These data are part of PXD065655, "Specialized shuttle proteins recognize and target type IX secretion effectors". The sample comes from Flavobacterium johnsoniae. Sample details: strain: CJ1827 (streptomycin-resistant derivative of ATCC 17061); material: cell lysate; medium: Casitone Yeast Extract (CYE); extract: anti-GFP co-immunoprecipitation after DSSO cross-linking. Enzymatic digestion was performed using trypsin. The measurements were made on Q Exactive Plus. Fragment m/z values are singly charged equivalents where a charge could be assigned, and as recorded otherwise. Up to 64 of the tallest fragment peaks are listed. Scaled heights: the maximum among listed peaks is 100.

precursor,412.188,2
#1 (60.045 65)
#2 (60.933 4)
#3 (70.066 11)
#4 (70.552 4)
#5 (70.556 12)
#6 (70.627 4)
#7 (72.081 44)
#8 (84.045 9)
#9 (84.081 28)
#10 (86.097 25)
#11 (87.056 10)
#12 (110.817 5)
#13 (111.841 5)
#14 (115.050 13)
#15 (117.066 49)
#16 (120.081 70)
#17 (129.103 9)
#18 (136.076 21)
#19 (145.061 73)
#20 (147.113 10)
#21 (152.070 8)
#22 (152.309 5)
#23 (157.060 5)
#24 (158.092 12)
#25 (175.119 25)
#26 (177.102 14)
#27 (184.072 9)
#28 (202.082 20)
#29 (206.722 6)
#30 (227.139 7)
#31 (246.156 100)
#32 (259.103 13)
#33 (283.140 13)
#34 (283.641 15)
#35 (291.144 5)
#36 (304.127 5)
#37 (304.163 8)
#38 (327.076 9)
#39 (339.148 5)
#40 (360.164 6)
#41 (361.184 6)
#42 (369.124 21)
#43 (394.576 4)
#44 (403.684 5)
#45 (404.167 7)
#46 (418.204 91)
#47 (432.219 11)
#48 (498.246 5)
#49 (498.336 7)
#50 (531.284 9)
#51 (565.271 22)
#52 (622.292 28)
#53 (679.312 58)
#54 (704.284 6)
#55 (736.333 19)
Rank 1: SGGGFGDAR
Assignment confidence: 0.99
PTMs: none; Elemental formula: C33H50N12O13; Monoisotopic mass: 822.3620 Da; Bond coverage: 8 of 8; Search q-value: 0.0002; Source protein: TonB-dependent Receptor Plug Domain (SAMN05444388_10978, A0A1M5S0F2); Location: 159-167; Species: Flavobacterium johnsoniae; Observed mass: 822.361 Da; Order not fixed by the main ion series: none
Assigned peaks: 175.119 -> y(1) | 246.156 -> y(2) | 361.184 -> y(3) | 418.204 -> y(4) | 565.271 -> y(5) | 283.140 -> y(5)++ | 622.292 -> y(6) | 679.312 -> y(7) | 736.333 -> y(8) | 145.061 -> b(2) | 202.082 -> b(3) | 259.103 -> b(4) | 158.092 -> y(1)-NH3 | 184.072 -> b(3)-H2O | 60.045 -> a(1) | 117.066 -> a(2) | 87.056 -> internal-GG-CO | 115.050 -> internal-GG | 120.081 -> immonium F